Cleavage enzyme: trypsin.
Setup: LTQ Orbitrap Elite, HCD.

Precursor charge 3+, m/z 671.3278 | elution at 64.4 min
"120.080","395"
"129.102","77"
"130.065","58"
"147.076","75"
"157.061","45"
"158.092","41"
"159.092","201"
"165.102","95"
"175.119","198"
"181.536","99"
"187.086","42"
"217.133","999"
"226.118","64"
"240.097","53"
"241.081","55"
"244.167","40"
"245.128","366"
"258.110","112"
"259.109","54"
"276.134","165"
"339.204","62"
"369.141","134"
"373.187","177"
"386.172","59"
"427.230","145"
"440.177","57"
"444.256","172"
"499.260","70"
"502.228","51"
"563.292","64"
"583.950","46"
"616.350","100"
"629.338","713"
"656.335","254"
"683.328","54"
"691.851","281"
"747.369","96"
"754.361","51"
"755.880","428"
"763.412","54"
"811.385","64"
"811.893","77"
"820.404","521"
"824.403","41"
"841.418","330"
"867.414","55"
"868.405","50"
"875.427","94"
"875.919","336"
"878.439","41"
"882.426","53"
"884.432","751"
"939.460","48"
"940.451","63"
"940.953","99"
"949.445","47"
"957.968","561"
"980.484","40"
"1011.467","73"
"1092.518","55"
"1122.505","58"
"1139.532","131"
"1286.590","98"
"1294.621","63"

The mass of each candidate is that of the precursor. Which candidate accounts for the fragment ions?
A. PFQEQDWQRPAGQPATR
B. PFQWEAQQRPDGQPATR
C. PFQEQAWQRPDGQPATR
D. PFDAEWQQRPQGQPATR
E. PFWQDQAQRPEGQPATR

C, namely PFQEQAWQRPDGQPATR.

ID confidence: very strong, 99%
Annotation:
| m/z | ion |
|---|---|
| 120.080 | imm F |
| 158.092 | y1-NH3+ |
| 159.092 | imm W |
| 165.102 | y3-H2O++ |
| 175.119 | y1+ |
| 217.133 | a2+ |
| 226.118 | internal-QP |
| 240.097 | internal-QE-H2O |
| 245.128 | b2+ |
| 258.110 | internal-QE |
| 276.134 | internal-FQ |
| 373.187 | b3+ |
| 427.230 | y4-NH3+ |
| 444.256 | y4+ |
| 499.260 | y9++ |
| 502.228 | b4+ |
| 563.292 | y10++ |
| 629.338 | y6+ |
| 656.335 | y11++ |
| 691.851 | y12++ |
| 747.369 | y13-NH3++ |
| 755.880 | y13++ |
| 811.893 | y14-NH3++ |
| 820.404 | y14++ |
| 841.418 | y8+ |
| 875.427 | y15-H2O++ |
| 875.919 | y15-NH3++ |
| 884.432 | y15++ |
| 949.445 | y16-NH3++ |
| 957.968 | y16++ |
| 980.484 | y9-NH3+ |
| 1294.621 | y11-NH3+ |